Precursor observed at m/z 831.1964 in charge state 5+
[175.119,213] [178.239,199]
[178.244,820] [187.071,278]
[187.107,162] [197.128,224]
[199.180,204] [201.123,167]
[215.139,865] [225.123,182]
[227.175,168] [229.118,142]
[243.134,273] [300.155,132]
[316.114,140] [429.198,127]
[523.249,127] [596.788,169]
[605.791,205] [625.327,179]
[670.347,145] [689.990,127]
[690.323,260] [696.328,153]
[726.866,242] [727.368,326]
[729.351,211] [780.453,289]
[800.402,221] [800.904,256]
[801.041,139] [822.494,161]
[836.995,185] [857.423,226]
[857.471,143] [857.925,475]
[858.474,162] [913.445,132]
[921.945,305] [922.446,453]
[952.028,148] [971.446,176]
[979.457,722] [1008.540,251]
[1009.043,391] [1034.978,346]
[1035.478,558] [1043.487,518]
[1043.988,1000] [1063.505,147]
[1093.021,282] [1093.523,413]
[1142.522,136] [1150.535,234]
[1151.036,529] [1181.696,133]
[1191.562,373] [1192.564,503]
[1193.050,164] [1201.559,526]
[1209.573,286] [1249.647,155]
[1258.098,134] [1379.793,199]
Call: EIGEATEHLTQLEADLTDVQDENFNANHALSGLERDR with an M+1 precursor
Match confidence: 0.80
Other possibilities: EIGEATEHLTQLEADLTDVQ[Deamidated]DENFNANHALSGLERDR 0.05
The extra dalton could be deamidation or an isotope peak.
Protein's organism: Homo sapiens | Observed mass: 4150.946 Da (M+1 peak)
Peaks accounted for (first sequence): 175.119: y1 | 215.139: a2 | 225.123: b2-H2O | 243.134: b2 | 300.155: b3 | 316.114: internal EAD | 429.198: b4 | 625.327: y11-H2O^2+ | 726.866: y13^2+ | 727.368: y13^2+ M+1 | 800.402: y14^2+ | 800.904: y14^2+ M+1 | 801.041: y21^3+ | 857.423: y15^2+ | 857.925: y15^2+ M+1 | 921.945: y16^2+ | 922.446: y16^2+ M+1 | 979.457: y17^2+ | 1034.978: y18-NH3^2+ | 1035.478: y18-NH3^2+ M+1 | 1043.487: y18^2+ | 1043.988: y18^2+ M+1 | 1063.505: b10-H2O | 1093.021: y19^2+ | 1093.523: y19^2+ M+1 | 1150.535: y20^2+ | 1151.036: y20^2+ M+1 | 1191.562: b11-H2O | 1192.564: b11-H2O M+1 | 1209.573: b11 | 1249.647: y11-H2O

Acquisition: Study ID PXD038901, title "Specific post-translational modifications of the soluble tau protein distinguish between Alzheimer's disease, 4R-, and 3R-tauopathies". Sample: Homo sapiens. Recorded for this sample: material: post mortem brain cortex. Protein cleavage by trypsin. Mass spectrometer: Orbitrap Fusion Lumos. Fragmentation method: HCD.